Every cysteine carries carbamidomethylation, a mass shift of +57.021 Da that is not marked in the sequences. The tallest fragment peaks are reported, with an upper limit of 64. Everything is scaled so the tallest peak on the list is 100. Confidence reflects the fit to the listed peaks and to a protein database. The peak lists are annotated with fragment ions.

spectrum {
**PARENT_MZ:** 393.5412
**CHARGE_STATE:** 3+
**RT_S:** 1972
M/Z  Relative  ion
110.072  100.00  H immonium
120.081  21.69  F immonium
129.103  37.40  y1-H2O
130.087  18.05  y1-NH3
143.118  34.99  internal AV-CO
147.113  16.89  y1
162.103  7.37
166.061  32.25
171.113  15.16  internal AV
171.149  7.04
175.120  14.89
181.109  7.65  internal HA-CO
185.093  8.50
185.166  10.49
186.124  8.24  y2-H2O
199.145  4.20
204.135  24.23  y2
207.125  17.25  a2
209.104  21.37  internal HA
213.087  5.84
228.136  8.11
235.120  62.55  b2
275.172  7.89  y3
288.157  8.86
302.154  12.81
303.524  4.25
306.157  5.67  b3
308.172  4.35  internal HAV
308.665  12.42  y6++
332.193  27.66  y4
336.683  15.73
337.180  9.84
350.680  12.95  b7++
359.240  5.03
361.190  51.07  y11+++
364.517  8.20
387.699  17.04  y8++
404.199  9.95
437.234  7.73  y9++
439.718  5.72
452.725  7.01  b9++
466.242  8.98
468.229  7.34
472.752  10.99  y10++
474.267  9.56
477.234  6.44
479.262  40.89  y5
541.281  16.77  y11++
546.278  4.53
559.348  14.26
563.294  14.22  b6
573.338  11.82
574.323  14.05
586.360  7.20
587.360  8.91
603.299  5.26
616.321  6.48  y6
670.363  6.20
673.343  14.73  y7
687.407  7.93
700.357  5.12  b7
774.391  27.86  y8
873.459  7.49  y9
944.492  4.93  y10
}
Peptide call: PHAVTGHFGAGK (prob. 99%)
Calculated mass: 1177.5992 Da | Precursor error: +2.1 ppm | Matched intensity: 70% | Observed mass: 1177.602 Da

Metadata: The sample derives from Cohnella sp. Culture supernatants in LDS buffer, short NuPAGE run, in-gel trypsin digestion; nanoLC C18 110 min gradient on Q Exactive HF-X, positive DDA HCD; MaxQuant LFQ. Sample details: strain: 56 VKM B-36720; genome: JAZDQE000000000; material: culture supernatant (secretome); extract: in-gel tryptic digest. enzyme=trypsin. Precursor fragmentation: HCD.